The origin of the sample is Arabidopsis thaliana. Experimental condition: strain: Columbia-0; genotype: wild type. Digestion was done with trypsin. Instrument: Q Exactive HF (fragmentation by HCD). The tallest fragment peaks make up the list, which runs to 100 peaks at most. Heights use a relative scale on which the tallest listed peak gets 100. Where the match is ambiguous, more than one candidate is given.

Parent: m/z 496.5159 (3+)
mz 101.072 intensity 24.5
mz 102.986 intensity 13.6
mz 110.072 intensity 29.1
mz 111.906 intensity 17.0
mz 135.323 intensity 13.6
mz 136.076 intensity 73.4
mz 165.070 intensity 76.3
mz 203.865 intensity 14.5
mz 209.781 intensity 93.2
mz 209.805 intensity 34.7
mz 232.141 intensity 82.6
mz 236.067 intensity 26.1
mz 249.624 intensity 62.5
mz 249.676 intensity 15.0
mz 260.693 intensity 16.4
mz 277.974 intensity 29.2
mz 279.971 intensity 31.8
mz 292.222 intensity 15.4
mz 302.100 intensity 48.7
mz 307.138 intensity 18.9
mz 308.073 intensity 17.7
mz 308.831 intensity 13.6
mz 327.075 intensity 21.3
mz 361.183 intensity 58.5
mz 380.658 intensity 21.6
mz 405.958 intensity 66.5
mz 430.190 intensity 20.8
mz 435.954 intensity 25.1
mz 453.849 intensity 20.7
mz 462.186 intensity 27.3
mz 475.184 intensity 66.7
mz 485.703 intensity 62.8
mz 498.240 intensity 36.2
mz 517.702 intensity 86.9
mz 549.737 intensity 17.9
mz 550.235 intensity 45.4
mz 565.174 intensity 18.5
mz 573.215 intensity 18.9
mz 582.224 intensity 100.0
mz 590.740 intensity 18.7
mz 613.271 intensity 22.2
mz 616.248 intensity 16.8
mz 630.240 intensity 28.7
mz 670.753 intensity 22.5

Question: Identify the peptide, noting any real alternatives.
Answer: M[+15.9949]C[+57.0215]QEYM[+15.9949]DHEGR, secure, 99%

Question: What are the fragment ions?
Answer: imm Q = 101.072 | imm H = 110.072 | imm Y = 136.076 | y2 = 232.141 | y4^2+ = 249.624 | y5^2+ = 307.138 | b2 = 308.073 | y3 = 361.183 | y6^2+ = 380.658 | y7-64^2+ = 430.190 | y7^2+ = 462.186 | parent-64^3+ = 475.184 | y4 = 498.240 | y8-18^2+ = 517.702 | b4 = 565.174 | y9-17^2+ = 582.224 | y9^2+ = 590.740 | y5 = 613.271 | y10^2+ = 670.753

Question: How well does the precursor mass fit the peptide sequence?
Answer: The m/z should be 496.5165 in theory, so the error is -1.1 ppm.

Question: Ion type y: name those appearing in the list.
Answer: y2, y3, y4, y5, y6, y7, y9 and y10.

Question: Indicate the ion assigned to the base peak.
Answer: The identity of the m/z 582.224 peak is y9-17^2+: the last 9 residues (QEYMDHEGR), charge 2+ after loss of ammonia.